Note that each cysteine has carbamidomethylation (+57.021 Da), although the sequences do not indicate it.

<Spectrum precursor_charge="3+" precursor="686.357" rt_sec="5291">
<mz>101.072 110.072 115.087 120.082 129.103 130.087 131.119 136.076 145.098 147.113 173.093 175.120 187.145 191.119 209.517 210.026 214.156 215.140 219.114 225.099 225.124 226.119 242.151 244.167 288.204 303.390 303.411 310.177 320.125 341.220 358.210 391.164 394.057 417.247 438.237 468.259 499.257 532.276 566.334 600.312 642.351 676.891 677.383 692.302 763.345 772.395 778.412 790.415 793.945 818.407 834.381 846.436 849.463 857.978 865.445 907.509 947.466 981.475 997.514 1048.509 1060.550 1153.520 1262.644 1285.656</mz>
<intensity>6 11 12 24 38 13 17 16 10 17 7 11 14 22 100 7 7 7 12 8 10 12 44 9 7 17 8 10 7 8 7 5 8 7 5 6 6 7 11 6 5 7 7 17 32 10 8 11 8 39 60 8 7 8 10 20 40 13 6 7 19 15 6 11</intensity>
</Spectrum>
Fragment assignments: 101.072 imm(Q) | 145.098 a2 | 173.093 b2 | 175.120 y1 | 288.204 y2 | 417.247 y3 | 468.259 internal-KNPQ | 499.257 b10(2+) | 532.276 y4 | 692.302 y5 | 763.345 y6 | 772.395 b8 | 834.381 y7 | 947.466 y8 | 997.514 b10 | 1060.550 y9 | 1285.656 y11
First choice: ATSGNVKNPQLLAACDELR
Probability correct: 0.99
Not ruled out: none
Calculated mass: 2056.0371 Da
Bonds covered: 11 of 18
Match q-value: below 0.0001
Protein: Cysteine--tRNA ligase (CysRS-m, Q7K3P0)
Residues: 503-521
Species: Drosophila melanogaster
Order not fixed by the main ion series: A1-T2, S3-N8, P9-Q10

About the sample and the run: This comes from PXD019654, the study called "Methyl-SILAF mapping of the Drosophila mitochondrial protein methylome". The biological material was derived from Drosophila melanogaster. Digestion enzyme: trypsin. Ion dissociation was performed by HCD.